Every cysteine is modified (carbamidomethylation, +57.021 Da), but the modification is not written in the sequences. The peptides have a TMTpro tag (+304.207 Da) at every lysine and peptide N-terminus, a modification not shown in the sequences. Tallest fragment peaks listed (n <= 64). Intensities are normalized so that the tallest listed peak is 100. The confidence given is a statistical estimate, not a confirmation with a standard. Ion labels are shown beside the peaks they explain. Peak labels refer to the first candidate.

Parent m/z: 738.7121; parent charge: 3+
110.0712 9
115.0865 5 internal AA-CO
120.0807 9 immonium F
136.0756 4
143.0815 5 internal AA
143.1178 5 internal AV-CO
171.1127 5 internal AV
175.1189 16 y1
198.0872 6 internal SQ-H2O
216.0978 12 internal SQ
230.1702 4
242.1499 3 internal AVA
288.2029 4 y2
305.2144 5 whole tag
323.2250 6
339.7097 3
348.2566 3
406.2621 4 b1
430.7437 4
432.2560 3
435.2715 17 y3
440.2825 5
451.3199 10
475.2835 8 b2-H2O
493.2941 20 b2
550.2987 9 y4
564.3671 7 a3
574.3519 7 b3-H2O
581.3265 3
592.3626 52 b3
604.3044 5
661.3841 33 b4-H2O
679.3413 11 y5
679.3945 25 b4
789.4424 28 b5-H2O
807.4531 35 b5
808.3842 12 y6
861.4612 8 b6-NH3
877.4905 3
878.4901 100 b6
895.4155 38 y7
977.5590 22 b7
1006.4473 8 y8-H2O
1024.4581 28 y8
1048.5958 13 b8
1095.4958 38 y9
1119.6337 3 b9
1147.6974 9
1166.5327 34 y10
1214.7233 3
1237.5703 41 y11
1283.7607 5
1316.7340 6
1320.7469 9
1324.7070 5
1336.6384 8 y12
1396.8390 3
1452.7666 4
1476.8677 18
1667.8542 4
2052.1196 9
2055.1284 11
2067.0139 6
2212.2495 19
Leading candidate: TSVSQAVAAAESEEDFLR, near certain
Molecular formula: C88[13C]7H153N23[15N]2O35
Calculated mass: 2213.1136 Da
Backbone bonds with an ion: 17 of 17
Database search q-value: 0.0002
Source protein: Tubulin polyglutamylase complex subunit 1 (Tpgs1, D4A463)

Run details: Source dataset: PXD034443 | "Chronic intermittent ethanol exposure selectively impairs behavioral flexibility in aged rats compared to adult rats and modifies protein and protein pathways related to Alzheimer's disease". Sampled organism(s): Rattus norvegicus. The sample: material: hippocampus; time: aged (70 weeks old at start); tmt mix: ethanol gavage and water gavage rats; fraction: 12. Digestion of the proteins employed trypsin. For these measurements the instrument was Q Exactive HF.